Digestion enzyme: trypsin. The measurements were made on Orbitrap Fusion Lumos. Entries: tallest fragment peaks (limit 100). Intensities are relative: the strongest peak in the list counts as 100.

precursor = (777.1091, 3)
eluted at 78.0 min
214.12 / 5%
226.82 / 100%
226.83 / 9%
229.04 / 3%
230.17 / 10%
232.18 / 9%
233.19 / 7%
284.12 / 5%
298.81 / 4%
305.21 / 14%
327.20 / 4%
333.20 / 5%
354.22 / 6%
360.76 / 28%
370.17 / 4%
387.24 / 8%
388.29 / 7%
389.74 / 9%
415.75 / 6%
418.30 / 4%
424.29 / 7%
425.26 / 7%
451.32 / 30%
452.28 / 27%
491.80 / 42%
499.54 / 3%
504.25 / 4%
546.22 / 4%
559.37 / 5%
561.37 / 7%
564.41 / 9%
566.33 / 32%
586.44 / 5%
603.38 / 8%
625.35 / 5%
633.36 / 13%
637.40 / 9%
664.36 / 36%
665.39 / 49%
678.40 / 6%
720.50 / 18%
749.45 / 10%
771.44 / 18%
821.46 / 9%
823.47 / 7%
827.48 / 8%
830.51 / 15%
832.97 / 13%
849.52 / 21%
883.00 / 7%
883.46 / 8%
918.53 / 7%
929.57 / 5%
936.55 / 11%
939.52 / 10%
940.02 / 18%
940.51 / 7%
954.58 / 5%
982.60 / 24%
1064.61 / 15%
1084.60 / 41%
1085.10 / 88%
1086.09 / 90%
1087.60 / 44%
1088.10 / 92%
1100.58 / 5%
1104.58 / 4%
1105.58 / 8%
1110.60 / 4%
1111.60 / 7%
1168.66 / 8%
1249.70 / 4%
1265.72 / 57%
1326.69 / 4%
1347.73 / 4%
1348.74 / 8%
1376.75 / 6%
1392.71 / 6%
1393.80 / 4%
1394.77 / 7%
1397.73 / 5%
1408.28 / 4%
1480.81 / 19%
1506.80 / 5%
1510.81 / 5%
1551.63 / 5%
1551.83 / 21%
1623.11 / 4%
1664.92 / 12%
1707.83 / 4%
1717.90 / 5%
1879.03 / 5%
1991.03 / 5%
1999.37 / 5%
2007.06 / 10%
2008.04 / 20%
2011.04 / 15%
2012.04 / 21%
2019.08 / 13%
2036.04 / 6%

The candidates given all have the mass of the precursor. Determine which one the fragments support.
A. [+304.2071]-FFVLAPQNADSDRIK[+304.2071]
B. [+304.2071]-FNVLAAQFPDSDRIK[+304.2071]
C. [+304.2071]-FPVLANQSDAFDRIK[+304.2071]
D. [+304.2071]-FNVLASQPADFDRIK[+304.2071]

D
Per candidate, the matched b and y ions number 9 for A, 16 for B, 13 for C and 24 for D.

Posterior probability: 99%
Annotation: 284.12 [internal PAD]; 305.21 [intact tag]; 327.20 [internal NVL]; 360.76 [y3++]; 424.29 [a1]; 451.32 [y1]; 452.28 [b1]; 491.80 [y5++]; 546.22 [internal PADFD]; 564.41 [y2]; 566.33 [b2]; 633.36 [y8++]; 637.40 [a3]; 665.39 [b3]; 720.50 [y3]; 771.44 [precursor-NH3+++]; 832.97 [y12++]; 849.52 [b5]; 883.46 [b13++]; 918.53 [b6-H2O]; 936.55 [b6]; 939.52 [y14++]; 940.02 [y14++ 13C]; 982.60 [y5]; 1064.61 [b7]; 1168.66 [y7]; 1265.72 [y8]; 1347.73 [b10]; 1376.75 [y9-NH3]; 1393.80 [y9]; 1480.81 [y10]; 1551.83 [y11]; 1664.92 [y12]; 1879.03 [b14]